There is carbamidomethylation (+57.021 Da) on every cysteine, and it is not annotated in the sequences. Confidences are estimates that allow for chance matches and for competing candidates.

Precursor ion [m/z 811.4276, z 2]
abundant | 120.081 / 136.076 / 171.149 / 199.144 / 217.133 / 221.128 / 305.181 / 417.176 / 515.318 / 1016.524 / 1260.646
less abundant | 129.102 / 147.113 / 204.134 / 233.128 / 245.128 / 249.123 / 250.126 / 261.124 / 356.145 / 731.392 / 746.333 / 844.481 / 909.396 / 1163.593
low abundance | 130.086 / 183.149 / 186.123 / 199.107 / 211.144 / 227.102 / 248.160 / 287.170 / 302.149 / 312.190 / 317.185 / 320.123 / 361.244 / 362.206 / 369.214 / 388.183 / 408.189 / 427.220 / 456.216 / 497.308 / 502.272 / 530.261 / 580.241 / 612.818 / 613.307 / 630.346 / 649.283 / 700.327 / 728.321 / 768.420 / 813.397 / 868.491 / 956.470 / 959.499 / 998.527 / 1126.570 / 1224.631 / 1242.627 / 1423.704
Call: VVYPFGDITDPITGK (99%)
Elemental formula: C76H116N16O23; Calculated mass: 1620.8399 Da; Precursor error: +0.4 ppm; Bond coverage: 12 of 14; Neutral mass: 1620.841 Da; Specificity: one end was not made by the enzyme
Interpreted peaks: imm. F (120.081), y1-H2O (129.102), y1-NH3 (130.086), imm. Y (136.076), y1 (147.113), a2 (171.149), internal-PI-CO (183.149), y2-H2O (186.123), b2 (199.144), y2 (204.134), internal-PI (211.144), internal-PF-CO (217.133), internal-YP-CO (233.128), internal-PF (245.128), internal-YP (261.124), y3-H2O (287.170), internal-PFG (302.149), y3 (305.181), internal-PIT (312.190), internal-FGD (320.123), b3 (362.206), internal-PITG (369.214), internal-YPF (408.189), internal-PFGD (417.176), internal-ITDP (427.220), y5-H2O (497.308), y5 (515.318), internal-PFGDI (530.261), y6 (630.346), y7 (731.392), y8 (844.481), y9 (959.499), y10 (1016.524), y11 (1163.593), y12-H2O (1242.627), y12 (1260.646), y13 (1423.704)

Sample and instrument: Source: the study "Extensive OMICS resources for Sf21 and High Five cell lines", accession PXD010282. Species in the dataset: Spodoptera frugiperda and Trichoplusia ni. Experimental condition: strain: Sf21; material: cells; extract: tryptic peptides, high pH reversed-phase prefractionated; method: MaxQuant Andromeda peak list, HCD FTMS. The digest was prepared with trypsin. Where isotope peaks gave a fragment's charge, it was converted to its singly charged m/z.